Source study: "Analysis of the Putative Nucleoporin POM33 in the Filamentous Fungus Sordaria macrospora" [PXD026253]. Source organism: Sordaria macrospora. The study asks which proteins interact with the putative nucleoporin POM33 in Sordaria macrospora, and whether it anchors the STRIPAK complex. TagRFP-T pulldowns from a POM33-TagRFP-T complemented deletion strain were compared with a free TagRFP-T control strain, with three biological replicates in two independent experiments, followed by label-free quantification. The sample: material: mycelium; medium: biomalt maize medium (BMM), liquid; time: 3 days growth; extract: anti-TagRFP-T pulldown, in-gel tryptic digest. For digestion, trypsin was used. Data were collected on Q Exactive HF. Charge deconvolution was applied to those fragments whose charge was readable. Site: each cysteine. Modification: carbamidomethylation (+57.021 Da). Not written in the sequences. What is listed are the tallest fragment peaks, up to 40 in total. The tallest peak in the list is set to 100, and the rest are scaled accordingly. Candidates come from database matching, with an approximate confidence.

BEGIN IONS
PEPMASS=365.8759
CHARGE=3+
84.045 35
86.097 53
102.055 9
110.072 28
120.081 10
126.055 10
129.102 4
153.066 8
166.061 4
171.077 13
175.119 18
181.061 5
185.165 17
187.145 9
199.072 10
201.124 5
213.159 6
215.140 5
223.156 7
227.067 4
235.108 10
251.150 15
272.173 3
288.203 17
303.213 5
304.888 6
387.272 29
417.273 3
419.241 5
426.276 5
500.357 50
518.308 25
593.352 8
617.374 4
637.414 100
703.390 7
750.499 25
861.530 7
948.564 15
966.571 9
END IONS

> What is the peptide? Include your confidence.
ELEHSLVIR, strong

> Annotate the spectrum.
imm(E-H2O) 84.045, imm(L/I) 86.097, a1 102.055, imm(H) 110.072, y1 175.119, a2 215.140, y2 288.203, y3 387.272, y4 500.357, y8-H2O 948.564, y8 966.571

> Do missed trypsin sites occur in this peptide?
Missed sites: 0.

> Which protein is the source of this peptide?
Uncharacterized protein (SMACR_05614, A0A8S8ZIQ9), residues 46 to 54.